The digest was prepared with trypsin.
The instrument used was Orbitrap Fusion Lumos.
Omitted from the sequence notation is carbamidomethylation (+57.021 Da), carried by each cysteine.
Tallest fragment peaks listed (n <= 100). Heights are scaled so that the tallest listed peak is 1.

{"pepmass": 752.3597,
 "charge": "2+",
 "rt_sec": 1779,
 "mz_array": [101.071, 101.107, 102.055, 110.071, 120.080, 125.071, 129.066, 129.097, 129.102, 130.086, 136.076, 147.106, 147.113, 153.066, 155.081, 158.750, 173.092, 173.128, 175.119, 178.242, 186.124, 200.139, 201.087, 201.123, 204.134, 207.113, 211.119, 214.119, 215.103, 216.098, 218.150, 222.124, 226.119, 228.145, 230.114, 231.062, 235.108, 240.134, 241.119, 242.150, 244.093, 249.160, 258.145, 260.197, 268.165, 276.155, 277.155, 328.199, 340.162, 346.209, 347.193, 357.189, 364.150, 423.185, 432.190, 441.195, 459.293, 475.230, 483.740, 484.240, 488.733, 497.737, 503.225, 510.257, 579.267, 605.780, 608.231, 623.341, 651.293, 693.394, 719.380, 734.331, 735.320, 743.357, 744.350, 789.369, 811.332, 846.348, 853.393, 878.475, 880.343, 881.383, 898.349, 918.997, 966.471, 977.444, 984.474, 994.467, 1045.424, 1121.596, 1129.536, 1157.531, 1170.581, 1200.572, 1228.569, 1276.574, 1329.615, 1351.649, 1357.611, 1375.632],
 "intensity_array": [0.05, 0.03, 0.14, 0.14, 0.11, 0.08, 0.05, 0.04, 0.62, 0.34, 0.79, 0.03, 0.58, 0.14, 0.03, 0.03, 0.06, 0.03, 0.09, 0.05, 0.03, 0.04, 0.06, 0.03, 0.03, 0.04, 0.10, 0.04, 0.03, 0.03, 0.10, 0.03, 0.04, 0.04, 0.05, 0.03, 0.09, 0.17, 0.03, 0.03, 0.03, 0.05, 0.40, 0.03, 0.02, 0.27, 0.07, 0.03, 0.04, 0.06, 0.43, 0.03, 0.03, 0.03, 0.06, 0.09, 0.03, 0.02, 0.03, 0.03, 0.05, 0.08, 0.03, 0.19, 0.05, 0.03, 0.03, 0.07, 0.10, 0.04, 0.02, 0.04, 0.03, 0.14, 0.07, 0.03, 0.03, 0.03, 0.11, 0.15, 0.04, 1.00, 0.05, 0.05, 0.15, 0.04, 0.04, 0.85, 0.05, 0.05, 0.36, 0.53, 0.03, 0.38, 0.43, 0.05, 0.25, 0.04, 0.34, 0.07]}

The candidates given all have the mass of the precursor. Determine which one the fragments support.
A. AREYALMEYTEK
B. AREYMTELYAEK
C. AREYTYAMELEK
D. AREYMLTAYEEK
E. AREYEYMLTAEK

Which one? B, AREYMTELYAEK.

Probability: 0.99
Fragment ions: y1 = 147.113; y2 = 276.155; y3 = 347.193; y4 = 510.257; y5 = 623.341; y8 = 984.474; y10 = 1276.574; b2 = 228.145; b3 = 357.189; b5 = 651.293; b7 = 881.383; b7 2+ = 441.195; b8 = 994.467; b8 2+ = 497.737; b9 = 1157.531; b9 2+ = 579.267; b10 = 1228.569; b11 = 1357.611; y1-H2O = 129.102; y1-NH3 = 130.086; y2-H2O = 258.145; y8-H2O 2+ = 483.740; b2-NH3 = 211.119; b3-NH3 = 340.162; b4-NH3 = 503.225; b6-H2O = 734.331; b6-NH3 = 735.320; b7-H2O 2+ = 432.190; b8-NH3 = 977.444; b8-H2O 2+ = 488.733; b10-H2O 2+ = 605.780; a7 = 853.393; a8 = 966.471; a9 = 1129.536; a10 = 1200.572; a11 = 1329.615; p-H2O 2+ = 743.357; AE-CO internal = 173.092; AE internal = 201.087; YA-CO internal = 207.113; YA internal = 235.108; LY-CO internal = 249.160; LY internal = 277.155; YAE internal = 364.150; imm K = 101.107; imm E = 102.055; imm Y = 136.076; y8-H2O 2+ isotope = 484.240